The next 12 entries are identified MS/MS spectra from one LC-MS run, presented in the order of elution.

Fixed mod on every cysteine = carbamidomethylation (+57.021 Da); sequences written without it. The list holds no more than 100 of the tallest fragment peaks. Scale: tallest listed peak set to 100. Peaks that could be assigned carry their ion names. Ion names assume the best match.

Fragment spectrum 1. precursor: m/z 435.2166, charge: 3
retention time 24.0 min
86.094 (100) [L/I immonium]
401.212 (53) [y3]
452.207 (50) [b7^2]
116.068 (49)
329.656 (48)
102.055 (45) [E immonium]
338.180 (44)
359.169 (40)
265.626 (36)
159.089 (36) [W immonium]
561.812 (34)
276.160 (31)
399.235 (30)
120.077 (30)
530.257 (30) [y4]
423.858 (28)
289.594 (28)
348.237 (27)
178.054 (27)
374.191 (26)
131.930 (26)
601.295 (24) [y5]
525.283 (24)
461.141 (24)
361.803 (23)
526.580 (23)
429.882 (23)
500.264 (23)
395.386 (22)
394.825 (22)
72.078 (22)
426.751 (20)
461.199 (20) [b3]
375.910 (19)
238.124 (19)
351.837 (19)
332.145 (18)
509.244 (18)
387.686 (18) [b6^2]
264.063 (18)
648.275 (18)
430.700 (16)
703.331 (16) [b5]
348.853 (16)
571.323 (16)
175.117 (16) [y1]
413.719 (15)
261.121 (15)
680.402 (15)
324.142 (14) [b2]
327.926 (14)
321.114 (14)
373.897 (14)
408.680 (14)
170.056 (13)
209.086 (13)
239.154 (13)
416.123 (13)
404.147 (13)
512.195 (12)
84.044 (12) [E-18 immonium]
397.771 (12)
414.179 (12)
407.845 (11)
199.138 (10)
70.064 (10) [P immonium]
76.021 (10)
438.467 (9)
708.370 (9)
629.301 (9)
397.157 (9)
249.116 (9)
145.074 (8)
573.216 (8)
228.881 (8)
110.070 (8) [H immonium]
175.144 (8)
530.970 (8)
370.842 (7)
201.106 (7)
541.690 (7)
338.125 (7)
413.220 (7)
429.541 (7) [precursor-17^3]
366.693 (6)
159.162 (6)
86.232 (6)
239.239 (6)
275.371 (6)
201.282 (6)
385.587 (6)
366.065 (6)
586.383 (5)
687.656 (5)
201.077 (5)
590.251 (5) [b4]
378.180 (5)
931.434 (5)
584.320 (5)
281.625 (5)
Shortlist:
1) WHHEIAEPER [0.90]

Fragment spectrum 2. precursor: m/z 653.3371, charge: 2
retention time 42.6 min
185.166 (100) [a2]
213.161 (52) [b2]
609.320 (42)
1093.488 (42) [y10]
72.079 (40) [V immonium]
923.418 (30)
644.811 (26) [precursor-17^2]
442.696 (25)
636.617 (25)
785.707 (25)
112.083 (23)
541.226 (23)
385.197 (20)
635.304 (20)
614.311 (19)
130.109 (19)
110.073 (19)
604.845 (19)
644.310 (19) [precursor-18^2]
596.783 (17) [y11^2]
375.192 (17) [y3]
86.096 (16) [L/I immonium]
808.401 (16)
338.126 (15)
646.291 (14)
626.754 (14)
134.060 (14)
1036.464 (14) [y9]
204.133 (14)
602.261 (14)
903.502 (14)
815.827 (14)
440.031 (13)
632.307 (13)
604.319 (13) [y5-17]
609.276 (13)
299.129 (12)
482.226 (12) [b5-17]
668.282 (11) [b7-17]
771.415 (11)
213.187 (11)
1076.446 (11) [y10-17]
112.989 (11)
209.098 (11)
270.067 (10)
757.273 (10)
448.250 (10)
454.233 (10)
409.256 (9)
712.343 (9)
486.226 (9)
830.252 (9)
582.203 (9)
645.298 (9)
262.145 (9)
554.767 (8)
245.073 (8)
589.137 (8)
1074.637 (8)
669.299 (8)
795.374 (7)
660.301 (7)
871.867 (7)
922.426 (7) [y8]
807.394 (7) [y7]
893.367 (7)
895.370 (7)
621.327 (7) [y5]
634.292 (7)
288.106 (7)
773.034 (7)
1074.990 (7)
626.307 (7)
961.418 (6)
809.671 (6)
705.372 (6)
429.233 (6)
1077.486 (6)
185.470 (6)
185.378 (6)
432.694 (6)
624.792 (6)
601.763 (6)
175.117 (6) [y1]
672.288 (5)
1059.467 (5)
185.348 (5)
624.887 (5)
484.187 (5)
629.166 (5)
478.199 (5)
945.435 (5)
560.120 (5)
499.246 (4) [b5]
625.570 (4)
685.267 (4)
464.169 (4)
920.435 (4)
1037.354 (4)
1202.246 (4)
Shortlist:
1) LVGNDGEFVAER [0.90]
Protein: NAD(P)/FAD-dependent oxidoreductase (trxB, I3R3D5)

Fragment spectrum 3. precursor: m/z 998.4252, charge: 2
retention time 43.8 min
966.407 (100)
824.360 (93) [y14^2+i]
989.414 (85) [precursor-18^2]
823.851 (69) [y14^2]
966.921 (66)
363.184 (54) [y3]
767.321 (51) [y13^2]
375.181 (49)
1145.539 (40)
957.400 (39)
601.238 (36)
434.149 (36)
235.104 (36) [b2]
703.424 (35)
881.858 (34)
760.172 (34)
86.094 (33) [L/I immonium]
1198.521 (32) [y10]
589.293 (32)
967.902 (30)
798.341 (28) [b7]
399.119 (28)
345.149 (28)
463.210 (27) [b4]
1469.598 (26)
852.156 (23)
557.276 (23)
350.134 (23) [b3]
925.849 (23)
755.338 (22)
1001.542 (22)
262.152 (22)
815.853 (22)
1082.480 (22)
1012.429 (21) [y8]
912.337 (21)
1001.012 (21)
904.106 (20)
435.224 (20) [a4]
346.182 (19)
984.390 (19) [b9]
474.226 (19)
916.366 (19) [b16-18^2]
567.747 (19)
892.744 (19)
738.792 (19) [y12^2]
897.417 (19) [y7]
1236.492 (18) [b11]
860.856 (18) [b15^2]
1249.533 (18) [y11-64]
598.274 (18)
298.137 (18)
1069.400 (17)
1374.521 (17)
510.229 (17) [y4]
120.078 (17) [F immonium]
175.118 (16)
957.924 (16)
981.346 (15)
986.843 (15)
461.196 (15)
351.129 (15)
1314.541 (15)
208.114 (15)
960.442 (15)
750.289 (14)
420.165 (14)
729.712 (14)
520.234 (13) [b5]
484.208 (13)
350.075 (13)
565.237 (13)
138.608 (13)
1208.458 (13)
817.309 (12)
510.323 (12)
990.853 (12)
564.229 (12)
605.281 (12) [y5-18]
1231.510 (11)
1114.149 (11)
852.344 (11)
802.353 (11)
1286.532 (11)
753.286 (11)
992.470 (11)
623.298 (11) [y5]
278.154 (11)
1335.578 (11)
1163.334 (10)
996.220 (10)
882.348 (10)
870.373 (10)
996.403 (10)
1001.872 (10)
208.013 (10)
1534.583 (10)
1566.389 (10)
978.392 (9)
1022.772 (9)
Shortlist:
1) SFDIGYDGEDHHIM(ox)SEK [0.99]
Protein: Uncharacterized protein (HFX_5226, I3R9Z8)

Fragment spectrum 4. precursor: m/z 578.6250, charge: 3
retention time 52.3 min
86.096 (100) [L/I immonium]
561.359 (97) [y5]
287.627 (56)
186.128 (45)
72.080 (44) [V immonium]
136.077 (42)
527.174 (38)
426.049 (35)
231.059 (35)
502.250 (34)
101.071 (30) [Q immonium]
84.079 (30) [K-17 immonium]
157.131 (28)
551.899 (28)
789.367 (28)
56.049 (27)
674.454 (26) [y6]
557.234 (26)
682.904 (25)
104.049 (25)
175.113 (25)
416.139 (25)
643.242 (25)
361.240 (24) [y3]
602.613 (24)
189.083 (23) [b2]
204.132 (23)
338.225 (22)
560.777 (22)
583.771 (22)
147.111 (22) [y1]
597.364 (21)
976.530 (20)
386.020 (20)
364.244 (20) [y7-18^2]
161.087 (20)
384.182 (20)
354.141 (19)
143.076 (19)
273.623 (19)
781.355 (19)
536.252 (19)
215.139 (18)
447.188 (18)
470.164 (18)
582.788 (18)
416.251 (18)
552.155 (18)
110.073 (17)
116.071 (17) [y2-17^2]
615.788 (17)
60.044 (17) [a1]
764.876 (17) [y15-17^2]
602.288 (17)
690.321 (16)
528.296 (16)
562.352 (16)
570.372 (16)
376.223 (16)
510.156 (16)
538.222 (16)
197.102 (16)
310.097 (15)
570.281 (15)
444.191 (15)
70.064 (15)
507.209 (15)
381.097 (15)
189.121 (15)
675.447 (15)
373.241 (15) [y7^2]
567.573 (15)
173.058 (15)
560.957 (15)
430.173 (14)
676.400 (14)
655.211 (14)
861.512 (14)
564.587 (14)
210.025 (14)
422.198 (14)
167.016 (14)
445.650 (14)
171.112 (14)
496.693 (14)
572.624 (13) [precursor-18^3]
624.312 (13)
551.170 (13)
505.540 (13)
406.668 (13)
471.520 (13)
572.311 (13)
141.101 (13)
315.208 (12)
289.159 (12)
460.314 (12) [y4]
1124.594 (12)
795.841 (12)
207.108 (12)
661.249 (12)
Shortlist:
1) STEGAQQGDDAITVLTK [0.90]
Protein: Membrane protease subunit, stomatin/prohibitin (hflC, I3R0Y1)

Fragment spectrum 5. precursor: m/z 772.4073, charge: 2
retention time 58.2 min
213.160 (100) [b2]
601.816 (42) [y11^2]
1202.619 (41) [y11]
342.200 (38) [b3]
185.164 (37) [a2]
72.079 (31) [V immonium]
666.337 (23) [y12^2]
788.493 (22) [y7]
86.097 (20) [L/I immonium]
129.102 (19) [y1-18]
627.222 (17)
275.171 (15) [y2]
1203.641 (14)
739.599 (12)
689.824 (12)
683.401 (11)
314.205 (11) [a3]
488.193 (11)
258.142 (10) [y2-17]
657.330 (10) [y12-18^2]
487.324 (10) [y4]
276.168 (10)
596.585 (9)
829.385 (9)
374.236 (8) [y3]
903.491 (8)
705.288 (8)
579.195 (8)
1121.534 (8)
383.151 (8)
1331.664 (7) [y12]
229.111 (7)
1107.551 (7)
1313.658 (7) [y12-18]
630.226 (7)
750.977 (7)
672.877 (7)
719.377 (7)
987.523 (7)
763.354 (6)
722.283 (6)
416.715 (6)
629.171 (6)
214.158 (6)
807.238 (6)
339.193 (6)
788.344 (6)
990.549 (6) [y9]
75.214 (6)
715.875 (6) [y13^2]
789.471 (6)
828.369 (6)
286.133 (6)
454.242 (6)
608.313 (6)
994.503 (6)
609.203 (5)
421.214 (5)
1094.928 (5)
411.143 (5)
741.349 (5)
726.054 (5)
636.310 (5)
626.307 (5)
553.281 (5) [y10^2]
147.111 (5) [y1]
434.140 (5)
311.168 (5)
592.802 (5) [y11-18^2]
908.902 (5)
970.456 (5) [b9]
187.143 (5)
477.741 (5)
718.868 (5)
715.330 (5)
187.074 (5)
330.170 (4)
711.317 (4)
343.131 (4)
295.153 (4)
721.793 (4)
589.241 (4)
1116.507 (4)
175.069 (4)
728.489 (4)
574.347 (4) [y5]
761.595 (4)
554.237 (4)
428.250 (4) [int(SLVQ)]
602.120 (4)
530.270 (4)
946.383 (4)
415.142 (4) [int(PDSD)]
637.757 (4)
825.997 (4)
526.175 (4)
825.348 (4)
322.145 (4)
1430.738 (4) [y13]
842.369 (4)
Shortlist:
1) IVEPDSDTISLVQK [0.90]
Protein: Serine protein kinase (prkA, I3R8E9)

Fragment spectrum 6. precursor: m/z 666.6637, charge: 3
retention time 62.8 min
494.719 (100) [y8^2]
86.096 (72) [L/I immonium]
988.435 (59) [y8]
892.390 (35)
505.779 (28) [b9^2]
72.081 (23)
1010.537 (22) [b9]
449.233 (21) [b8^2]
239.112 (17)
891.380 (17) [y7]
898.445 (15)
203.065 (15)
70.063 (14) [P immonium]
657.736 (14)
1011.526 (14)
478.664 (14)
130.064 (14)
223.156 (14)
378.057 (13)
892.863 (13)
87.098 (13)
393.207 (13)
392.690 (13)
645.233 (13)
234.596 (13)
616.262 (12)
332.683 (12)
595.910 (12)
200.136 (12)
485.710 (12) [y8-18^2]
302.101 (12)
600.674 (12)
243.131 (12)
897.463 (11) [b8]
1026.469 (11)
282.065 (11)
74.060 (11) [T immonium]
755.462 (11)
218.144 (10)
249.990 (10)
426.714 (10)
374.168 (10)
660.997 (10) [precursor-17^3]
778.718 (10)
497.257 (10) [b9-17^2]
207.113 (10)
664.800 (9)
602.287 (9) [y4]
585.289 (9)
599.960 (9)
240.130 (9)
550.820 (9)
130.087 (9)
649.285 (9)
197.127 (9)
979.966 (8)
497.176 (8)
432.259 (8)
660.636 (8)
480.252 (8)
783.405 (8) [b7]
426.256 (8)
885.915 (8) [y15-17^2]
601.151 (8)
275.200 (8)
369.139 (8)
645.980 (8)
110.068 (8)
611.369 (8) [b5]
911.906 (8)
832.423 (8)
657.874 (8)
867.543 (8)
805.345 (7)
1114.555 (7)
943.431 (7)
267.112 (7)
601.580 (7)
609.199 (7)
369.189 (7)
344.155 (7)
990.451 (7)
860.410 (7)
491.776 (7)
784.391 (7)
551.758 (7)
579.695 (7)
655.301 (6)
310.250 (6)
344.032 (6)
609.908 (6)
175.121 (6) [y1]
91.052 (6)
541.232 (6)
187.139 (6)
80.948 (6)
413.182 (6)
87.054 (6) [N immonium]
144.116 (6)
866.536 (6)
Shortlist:
1) IPRPFGDNLPSSDYTYR [0.90]
Protein: Uncharacterized protein (HFX_0896, I3R307)

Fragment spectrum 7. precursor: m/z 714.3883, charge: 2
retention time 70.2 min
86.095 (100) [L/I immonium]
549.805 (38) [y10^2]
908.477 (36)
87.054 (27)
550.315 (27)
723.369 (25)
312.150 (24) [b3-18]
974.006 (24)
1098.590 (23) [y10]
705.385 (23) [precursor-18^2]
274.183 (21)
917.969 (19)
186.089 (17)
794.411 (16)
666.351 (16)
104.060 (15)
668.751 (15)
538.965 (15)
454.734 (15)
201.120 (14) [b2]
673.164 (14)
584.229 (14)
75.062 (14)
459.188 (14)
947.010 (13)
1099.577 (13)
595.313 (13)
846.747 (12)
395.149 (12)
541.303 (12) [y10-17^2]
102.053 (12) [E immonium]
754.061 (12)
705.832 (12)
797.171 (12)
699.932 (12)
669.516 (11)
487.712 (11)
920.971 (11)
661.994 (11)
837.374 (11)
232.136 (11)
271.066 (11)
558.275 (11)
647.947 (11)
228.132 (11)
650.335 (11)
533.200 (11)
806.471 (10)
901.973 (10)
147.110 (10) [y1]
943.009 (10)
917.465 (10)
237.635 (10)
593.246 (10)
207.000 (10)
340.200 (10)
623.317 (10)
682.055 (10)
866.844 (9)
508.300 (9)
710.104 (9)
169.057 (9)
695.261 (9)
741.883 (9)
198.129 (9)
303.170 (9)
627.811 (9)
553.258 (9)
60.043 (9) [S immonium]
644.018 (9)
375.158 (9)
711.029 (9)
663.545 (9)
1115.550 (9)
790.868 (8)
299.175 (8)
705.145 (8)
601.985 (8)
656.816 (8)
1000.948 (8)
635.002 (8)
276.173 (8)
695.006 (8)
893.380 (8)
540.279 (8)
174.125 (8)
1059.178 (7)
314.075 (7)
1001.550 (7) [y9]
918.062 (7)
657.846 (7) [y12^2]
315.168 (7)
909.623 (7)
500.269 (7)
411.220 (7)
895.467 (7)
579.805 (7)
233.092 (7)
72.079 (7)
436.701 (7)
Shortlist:
1) LSEPADAEELLIK [0.90]
Protein: Replication factor A (rpaA, I3R1A8)

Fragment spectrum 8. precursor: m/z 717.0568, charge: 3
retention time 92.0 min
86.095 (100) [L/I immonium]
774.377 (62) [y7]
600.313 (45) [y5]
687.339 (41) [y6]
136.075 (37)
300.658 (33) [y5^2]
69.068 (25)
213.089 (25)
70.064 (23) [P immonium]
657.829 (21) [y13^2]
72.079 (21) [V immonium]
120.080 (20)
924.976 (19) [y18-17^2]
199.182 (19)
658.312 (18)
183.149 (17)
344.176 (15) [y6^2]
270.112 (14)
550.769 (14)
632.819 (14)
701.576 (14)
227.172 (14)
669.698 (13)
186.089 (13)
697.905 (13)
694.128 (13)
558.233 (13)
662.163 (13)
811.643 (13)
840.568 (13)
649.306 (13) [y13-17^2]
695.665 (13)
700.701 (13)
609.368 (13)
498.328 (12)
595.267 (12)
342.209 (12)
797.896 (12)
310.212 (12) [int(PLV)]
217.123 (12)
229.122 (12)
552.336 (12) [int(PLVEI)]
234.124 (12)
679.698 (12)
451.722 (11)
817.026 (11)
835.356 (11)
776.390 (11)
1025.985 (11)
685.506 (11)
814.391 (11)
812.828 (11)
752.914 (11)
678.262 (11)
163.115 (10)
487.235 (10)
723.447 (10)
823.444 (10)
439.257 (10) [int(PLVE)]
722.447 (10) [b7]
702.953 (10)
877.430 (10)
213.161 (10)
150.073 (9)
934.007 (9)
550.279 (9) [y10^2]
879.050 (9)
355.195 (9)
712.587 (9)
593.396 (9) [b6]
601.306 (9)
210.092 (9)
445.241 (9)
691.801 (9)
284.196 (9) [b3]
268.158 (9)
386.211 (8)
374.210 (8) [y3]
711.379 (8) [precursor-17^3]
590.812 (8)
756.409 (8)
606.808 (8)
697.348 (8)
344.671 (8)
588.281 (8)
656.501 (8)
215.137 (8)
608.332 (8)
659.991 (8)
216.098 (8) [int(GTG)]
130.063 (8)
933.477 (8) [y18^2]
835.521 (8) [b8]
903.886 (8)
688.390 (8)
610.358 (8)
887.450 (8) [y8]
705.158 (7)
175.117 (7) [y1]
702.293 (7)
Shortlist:
1) LGIPLVEIGTGPDISSPEQAR [0.99]
Protein: Glutamyl-tRNA(Gln) amidotransferase subunit E (gatE, I3R8K8)

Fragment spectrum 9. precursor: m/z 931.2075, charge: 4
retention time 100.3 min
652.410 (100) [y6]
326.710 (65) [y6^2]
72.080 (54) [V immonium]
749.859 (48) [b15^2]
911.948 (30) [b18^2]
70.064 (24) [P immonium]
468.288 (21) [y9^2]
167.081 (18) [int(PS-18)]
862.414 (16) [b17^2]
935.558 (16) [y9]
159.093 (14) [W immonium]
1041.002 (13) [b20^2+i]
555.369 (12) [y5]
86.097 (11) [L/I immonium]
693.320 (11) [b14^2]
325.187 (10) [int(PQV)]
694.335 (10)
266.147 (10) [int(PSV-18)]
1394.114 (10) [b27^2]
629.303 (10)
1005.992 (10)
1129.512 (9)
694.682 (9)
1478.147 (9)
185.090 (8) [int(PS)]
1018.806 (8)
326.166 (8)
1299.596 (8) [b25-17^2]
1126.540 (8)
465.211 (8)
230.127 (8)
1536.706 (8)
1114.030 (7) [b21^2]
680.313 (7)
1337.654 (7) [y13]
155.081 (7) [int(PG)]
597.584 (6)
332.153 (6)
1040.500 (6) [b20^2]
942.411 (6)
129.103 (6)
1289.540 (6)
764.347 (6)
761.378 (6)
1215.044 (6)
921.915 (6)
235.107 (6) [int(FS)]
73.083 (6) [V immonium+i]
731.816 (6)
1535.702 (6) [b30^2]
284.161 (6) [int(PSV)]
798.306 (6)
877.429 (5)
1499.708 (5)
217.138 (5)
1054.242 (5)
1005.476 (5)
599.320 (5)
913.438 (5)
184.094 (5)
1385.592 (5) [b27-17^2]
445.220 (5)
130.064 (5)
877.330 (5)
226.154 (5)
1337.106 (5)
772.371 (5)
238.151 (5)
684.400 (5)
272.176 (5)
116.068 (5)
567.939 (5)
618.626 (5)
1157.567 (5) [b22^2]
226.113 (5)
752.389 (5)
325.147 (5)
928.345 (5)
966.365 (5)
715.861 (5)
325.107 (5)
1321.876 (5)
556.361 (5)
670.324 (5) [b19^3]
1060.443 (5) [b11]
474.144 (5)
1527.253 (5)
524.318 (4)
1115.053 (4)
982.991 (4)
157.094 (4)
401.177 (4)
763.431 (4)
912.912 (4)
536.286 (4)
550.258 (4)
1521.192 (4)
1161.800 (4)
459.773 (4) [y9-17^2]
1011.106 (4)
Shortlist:
1) HAVHPGESMGGPVELPQVWAFSADDGDPSVPGPILR [0.90]
Protein: Membrane protein (aniA, I3R6M2)

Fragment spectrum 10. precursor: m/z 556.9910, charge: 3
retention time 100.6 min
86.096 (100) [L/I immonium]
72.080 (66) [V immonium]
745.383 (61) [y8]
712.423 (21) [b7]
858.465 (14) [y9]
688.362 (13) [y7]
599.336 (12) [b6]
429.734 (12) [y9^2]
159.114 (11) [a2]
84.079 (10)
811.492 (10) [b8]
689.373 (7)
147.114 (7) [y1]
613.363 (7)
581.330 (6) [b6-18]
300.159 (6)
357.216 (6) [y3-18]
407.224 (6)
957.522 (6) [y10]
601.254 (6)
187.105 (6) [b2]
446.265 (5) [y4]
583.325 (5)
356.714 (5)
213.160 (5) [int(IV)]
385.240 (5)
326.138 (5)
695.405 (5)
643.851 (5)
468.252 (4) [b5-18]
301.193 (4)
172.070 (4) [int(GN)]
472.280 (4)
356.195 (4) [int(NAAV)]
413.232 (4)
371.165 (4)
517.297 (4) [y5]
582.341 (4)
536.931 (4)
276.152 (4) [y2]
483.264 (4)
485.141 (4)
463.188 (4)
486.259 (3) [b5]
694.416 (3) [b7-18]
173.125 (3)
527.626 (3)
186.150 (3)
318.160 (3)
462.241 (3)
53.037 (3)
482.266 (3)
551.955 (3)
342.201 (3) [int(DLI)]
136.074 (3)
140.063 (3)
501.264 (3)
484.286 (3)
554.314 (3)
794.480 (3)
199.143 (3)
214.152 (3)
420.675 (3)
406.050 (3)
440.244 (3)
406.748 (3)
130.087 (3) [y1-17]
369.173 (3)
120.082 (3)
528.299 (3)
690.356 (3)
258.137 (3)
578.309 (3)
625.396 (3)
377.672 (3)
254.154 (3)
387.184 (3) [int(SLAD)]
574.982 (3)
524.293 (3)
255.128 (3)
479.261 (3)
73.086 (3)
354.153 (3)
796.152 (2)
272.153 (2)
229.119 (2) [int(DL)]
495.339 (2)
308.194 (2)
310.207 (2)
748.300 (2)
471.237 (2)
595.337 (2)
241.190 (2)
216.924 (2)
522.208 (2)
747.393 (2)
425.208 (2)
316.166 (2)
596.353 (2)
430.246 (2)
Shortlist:
1) VSLADLIVLGGNAAVEK [0.99]
Protein: Catalase-peroxidase (perA, I3R5Q4)

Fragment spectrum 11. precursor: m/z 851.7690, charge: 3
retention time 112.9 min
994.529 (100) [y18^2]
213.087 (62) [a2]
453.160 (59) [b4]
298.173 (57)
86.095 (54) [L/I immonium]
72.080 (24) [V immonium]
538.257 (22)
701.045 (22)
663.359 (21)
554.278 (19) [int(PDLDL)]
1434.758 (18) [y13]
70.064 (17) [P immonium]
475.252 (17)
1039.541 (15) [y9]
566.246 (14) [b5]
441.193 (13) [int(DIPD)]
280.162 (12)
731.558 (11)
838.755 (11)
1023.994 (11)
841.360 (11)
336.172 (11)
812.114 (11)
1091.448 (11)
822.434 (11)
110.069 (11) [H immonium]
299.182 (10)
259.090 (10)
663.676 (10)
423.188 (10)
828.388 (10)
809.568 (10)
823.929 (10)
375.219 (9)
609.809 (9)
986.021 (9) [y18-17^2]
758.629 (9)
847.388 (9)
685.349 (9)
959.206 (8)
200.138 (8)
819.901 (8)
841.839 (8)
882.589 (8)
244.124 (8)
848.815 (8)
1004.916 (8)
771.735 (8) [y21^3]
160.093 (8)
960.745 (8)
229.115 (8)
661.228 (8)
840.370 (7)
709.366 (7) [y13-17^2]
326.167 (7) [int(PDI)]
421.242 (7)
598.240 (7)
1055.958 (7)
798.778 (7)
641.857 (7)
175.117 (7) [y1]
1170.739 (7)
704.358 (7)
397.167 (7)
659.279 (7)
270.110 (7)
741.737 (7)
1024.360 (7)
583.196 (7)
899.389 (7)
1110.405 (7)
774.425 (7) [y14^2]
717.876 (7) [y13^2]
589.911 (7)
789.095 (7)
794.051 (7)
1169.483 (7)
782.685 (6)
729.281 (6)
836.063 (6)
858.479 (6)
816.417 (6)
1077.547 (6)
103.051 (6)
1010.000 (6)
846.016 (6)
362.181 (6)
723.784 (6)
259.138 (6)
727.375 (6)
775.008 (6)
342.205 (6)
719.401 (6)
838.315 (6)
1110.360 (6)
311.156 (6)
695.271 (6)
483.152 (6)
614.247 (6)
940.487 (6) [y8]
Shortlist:
1) (pyro)-QEPDIPDLDLPANIVLEGTHLDR [0.90]
Protein: DNA polymerase sliding clamp (dnaN, I3R107)

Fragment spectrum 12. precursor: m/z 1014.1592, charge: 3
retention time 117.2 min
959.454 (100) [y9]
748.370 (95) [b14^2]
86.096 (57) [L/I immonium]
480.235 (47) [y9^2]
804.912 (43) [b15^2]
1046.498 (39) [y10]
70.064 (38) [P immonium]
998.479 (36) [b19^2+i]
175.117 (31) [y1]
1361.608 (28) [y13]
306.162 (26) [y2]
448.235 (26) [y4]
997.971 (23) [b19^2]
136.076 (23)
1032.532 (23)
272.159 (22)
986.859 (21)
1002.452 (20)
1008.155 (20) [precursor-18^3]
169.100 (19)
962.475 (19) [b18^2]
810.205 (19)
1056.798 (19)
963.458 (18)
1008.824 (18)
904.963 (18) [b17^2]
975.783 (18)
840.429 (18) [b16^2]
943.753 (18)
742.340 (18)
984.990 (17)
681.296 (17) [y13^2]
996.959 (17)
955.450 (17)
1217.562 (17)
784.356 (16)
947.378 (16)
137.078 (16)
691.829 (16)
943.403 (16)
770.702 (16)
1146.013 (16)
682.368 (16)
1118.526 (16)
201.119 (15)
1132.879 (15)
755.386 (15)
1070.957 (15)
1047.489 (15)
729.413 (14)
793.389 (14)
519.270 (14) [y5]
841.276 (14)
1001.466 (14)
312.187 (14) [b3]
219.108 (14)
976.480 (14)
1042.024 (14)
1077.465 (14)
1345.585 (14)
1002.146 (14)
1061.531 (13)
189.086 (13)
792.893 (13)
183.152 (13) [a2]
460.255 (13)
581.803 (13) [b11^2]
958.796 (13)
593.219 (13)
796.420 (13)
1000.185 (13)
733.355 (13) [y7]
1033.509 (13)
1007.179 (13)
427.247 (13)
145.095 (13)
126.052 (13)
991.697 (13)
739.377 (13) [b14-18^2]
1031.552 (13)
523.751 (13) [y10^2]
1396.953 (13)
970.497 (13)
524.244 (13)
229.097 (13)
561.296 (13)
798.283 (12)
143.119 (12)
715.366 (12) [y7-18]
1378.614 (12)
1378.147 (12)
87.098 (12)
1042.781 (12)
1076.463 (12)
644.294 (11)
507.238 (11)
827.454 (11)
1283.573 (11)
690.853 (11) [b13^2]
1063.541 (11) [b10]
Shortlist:
1) IPTLDGHLESVFADLAEDASPEDVAAAMR [0.99]
Protein: Aspartate-semialdehyde dehydrogenase (asd, I3R7G4)

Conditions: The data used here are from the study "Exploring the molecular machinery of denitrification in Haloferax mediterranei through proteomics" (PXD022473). The sample analysed here came from Haloferax mediterranei ATCC 33500. Sample details: strain: R-4 (ATCC 33500); material: membrane fraction (detergent micelles); genotype: wild type; treatment: anaerobic with 50 mM nitrate (denitrifying); time: 6 days anaerobic incubation; medium: 20% salt water with 0.5% yeast extract; extract: Triton X-100 solubilised membrane proteins; method: reversed-phase peptide LC, positive ESI QTOF, Auto MS/MS. The proteins underwent trypsin digestion. Precursor fragmentation: CID.